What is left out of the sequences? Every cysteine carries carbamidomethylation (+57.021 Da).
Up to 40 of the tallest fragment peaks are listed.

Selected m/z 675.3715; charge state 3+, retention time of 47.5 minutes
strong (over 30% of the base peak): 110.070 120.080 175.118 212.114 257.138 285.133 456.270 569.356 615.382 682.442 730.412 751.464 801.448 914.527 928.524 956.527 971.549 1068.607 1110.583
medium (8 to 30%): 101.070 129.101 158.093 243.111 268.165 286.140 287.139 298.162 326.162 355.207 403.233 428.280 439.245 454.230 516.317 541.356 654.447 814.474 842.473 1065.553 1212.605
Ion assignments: y7 = 801.448, b4 = 569.356, y5 = 615.382, y9 = 971.549, b7 = 956.527, y6 = 730.412, y10 = 1068.607, y8 = 914.527, a7 = 928.524, y1 = 175.118, b9 = 1110.583, b5 = 682.442, b3 = 456.270, a5 = 654.447, b2-NH3 = 326.162, ADV internal = 286.140, y4 = 516.317, b3-NH3 = 439.245, y3 = 403.233, b6 = 842.473, a3 = 428.280, y2-NH3 = 287.139, PGLAD internal = 454.230, y1-NH3 = 158.093, PGL internal = 268.165, a6 = 814.474
Match: RWLLLCNPGLADVIVER (confidence 0.99)
Mods: only the fixed ones | Monoisotopic mass: 2023.1037 Da | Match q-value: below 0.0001 | Species: Oryctolagus cuniculus | Observed mass: 2023.093 Da | Order not fixed by the main ion series: R1-L3, V15-E16

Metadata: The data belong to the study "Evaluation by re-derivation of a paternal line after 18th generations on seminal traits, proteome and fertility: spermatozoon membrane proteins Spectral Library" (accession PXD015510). Origin (species): Oryctolagus cuniculus cuniculus. The study asks whether 18 generations of selection for daily growth in a paternal rabbit line changed seminal traits, seminal plasma and sperm proteome, and fertility, comparing two groups re-derived from vitrified embryos. This dataset is the spectral library for spermatozoon membrane proteins, built from a pool of all membrane samples. Sample conditions: strain: paternal line R; material: spermatozoa. Proteins were proteolysed with trypsin. MS instrument: TripleTOF 5600.